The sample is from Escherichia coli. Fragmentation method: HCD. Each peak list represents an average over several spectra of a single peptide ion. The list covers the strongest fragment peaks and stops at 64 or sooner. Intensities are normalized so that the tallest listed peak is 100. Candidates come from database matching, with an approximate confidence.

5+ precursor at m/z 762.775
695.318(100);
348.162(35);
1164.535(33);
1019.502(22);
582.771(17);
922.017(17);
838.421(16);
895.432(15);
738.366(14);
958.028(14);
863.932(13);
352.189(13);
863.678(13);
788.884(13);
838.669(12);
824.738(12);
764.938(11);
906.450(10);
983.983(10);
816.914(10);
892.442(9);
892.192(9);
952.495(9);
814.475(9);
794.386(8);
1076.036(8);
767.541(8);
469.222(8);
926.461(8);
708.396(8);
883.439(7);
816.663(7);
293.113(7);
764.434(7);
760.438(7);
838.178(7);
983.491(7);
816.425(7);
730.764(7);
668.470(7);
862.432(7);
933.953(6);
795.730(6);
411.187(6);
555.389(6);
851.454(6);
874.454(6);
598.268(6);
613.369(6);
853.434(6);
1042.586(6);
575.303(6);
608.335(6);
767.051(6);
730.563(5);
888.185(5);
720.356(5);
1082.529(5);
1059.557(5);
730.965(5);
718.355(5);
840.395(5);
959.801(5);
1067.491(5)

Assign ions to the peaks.
469.22 [y3+ +MYR] | 598.27 [y4+ +E] | 695.32 [y5+ +P] | 348.16 [y5++] | 794.39 [y6+ +V] | 895.43 [y7+ +T] | 1067.49 [y9+ +GD] | 1164.54 [y10+ +P] | 582.77 [y10++] | 720.36 [y12++ +FK] | 788.88 [y13++ +H] | 926.46 [y15++ +FK] | 983.98 [y16++ +D] | 1019.50 [y17++ +A] | 1076.04 [y18++ +I] | 795.73 [y20+++ +SF] | 824.74 [y21+++ +S] | 862.43 [y22+++ +L] | 959.80 [y24+++ +YE] | 293.11 [int YE]

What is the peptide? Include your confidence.
GSTNTSGISKYELSSFIADFKHFKPGDTVPEMYR, very high

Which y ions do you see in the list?
y3, y4, y5, y6, y7, y9, y10, y12, y13, y15, y16, y17, y18, y20, y21, y22 and y24.

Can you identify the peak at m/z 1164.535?
Ion: y10+. m/z: 1164.535. Corresponds to the last 10 residues (PGDTVPEMYR), charge 1+.

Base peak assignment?
The annotation at m/z 695.318 is y5+, which stands for the last 5 residues (PEMYR), charge 1+.